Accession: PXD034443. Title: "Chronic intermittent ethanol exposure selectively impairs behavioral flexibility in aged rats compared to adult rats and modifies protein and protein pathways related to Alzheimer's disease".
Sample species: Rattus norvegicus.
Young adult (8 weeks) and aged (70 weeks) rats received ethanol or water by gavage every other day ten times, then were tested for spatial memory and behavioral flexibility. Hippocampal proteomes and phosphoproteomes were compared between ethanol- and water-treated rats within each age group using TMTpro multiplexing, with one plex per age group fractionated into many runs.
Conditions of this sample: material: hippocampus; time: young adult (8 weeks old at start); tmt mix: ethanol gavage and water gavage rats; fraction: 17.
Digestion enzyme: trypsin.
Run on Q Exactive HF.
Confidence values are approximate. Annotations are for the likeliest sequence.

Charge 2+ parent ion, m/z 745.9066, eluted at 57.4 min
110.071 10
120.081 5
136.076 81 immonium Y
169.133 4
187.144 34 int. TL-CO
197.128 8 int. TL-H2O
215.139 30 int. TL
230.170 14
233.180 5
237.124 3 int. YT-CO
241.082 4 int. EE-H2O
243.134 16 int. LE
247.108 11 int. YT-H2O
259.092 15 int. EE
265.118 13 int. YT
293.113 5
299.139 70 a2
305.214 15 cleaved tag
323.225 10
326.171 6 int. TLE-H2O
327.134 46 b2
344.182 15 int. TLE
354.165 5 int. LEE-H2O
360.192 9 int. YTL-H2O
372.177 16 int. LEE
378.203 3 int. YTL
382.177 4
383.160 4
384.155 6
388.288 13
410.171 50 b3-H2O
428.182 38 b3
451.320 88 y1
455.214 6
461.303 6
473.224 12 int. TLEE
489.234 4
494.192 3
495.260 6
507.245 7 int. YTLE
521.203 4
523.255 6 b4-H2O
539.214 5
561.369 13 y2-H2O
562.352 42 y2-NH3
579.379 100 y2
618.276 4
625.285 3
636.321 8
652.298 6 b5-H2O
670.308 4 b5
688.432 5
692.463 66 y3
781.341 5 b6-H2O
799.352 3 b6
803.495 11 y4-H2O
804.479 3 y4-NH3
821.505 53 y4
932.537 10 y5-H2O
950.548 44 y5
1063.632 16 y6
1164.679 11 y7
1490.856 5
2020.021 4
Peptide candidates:
- YYTLEEIQK(+304.21): 0.99
Modified residues: a TMTpro tag on K9
Error: -0.2 ppm
Matched intensity: 87%
Precursor neutral mass: 1489.799 Da
Order taken from the database: none